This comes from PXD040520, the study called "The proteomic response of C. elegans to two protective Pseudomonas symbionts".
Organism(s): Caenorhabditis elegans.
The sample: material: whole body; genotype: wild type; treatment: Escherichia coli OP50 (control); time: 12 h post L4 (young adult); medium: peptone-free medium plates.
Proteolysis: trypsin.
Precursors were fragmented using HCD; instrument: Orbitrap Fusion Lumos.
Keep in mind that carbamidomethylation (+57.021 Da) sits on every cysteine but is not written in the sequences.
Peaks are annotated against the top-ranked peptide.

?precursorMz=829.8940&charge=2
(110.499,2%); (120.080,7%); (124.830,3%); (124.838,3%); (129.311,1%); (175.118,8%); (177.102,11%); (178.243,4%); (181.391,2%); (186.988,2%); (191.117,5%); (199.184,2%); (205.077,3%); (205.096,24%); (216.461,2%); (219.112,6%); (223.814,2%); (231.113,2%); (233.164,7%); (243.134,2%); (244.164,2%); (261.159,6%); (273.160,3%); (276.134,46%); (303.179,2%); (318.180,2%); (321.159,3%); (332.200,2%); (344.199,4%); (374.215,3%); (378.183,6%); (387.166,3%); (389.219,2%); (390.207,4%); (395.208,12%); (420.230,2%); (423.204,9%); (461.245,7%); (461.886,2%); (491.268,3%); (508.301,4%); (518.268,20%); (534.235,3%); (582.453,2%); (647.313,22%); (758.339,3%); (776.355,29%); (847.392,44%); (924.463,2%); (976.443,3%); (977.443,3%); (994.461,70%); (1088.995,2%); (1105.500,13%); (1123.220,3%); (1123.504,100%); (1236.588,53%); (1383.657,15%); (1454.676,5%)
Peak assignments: [(120.080, "F immonium"), (175.118, "y1+"), (177.102, "a2+"), (191.117, "int FA-CO"), (205.096, "b2+"), (219.112, "int FA"), (233.164, "int FI-CO"), (243.134, "int IE"), (261.159, "int FI"), (276.134, "b3+"), (303.179, "y2+"), (332.200, "int AFI"), (374.215, "y3+"), (395.208, "a4+"), (423.204, "b4+"), (461.245, "y4+"), (518.268, "y5+"), (647.313, "y6+"), (758.339, "y7-H2O+"), (776.355, "y7+"), (847.392, "y8+"), (976.443, "y9-H2O+"), (977.443, "y9-NH3+"), (994.461, "y9+"), (1105.500, "y10-H2O+"), (1123.504, "y10+"), (1236.588, "y11+"), (1383.657, "y12+")]
Interpretation: GFAFIEFAEEGSAQR
Conf.: confident
PTMs: none; Formula: C75H107N19O24; Backbone bonds with an ion: 13 of 14; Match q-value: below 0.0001; Species: Caenorhabditis elegans; Stretches of unproven order: G1-F2